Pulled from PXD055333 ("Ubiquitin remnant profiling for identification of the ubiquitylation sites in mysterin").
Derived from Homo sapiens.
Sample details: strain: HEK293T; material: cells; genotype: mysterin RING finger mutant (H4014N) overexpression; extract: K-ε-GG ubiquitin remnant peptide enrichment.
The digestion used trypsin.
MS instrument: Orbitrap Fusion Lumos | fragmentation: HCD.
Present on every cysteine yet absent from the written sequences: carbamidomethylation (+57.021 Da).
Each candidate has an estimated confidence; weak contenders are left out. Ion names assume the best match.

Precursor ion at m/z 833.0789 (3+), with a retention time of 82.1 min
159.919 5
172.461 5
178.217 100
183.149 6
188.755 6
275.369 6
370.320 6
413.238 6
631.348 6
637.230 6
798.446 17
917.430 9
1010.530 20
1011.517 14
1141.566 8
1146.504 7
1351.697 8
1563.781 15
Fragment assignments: 798.446 = y6, 1010.530 = y8 +PD, 1141.566 = y9 +M, 1351.697 = y11 +PL, 1563.781 = y13 +PD
Putative peptide: ANASICFAVPDPLMPDPSK[GG]QPK
Confidence: 0.55
Runners-up: ANASICFAVPDPLMPDPSKQPK[GG] - 0.05
Same sequence; the site is what is uncertain.